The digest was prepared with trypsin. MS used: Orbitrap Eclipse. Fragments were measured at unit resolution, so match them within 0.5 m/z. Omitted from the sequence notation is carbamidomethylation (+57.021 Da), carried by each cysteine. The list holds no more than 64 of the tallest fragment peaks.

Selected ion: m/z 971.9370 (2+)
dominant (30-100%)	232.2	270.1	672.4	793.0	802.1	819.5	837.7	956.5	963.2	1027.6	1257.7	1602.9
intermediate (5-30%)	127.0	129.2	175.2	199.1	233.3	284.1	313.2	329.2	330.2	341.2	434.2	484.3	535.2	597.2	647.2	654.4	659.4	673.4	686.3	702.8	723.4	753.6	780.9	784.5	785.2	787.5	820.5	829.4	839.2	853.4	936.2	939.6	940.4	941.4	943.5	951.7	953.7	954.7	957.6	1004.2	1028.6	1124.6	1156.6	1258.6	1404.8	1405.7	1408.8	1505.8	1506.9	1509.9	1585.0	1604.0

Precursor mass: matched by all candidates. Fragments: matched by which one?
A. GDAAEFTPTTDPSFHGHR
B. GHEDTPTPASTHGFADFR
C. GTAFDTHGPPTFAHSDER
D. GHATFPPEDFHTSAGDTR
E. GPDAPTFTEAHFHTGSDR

E

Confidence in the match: 0.99
Peak annotations: 127.0 is a2+, 175.2 is y1+, 270.1 is b3+, 313.2 is a4+, 341.2 is b4+, 434.2 is y4+, 535.2 is y5+, 654.4 is y6-H2O+, 672.4 is y6+, 673.4 is y6+ isotope, 686.3 is b7+, 702.8 is y12++, 753.6 is y13++, 787.5 is b8+, 793.0 is y14-H2O++, 802.1 is y14++, 819.5 is y7+, 820.5 is y7+ isotope, 837.7 is y15++, 943.5 is y17++, 956.5 is y8+, 957.6 is y8+ isotope, 963.2 is precursor-H2O++, 1027.6 is y9+, 1028.6 is y9+ isotope, 1124.6 is b11+, 1156.6 is y10+, 1257.7 is y11+, 1258.6 is y11+ isotope, 1404.8 is y12+, 1405.7 is y12+ isotope, 1408.8 is b13+, 1505.8 is y13+, 1506.9 is y13+ isotope, 1509.9 is b14+, 1602.9 is y14+, 1604.0 is y14+ isotope